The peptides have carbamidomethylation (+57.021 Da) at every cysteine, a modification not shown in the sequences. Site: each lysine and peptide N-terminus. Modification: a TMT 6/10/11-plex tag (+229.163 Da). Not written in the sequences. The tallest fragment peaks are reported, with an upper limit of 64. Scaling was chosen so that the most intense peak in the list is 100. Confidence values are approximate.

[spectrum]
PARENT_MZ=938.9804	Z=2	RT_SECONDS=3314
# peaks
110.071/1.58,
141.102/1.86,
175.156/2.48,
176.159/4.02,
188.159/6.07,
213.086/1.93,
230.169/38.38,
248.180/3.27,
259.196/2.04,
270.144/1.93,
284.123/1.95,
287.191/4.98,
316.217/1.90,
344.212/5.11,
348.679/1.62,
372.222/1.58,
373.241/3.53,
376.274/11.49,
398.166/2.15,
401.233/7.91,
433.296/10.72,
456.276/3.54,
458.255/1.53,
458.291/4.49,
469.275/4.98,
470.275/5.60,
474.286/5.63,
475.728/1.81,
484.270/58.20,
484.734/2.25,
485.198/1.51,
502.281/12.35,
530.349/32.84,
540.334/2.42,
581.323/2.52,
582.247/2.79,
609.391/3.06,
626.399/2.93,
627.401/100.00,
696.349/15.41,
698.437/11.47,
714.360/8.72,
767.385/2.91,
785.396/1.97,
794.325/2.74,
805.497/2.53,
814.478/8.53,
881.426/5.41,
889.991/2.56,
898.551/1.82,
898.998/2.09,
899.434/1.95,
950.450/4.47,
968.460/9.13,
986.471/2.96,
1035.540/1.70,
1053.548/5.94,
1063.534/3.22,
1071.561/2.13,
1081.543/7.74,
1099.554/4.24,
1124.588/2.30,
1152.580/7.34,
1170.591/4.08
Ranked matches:
  GGGT(ph)PDANSLAPPGK, 85%
  GGGTPDANS(ph)LAPPGK, 15%
Mods: phosphorylation on T4
Molecular formula: C72[13C]8H132N19[15N]2O28P
Calculated mass: 1875.9497 Da
Share of listed intensity explained: 73%
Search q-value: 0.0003
Organism: Homo sapiens
Observed mass: 1875.946 Da
Annotated peaks (first sequence):
213.086 PD internal
230.169 intact tag
259.196 a1
284.123 PDA internal
287.191 b1
316.217 a2
344.212 b2
373.241 a3
376.274 y1
398.166 PDAN internal
401.233 b3
433.296 y2
484.270 b4-H3PO4
485.198 PDANS internal
530.349 y3
581.323 b5-H3PO4
582.247 b4
609.391 y4-H2O
627.401 y4
696.349 b6-H3PO4
698.437 y5
794.325 b6
881.426 b8-H3PO4
889.991 precursor-H3PO4++
898.551 y7
968.460 b9-H3PO4
1081.543 b10-H3PO4
1152.580 b11-H3PO4

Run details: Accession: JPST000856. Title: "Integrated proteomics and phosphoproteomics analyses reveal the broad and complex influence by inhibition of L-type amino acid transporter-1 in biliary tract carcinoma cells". The biological material was derived from Homo sapiens. Sample details: strain: KKU-100; material: biliary tract cancer cells; extract: IMAC phosphopeptide enrichment. Protease used: trypsin. What were the spectra measured on? Q Exactive.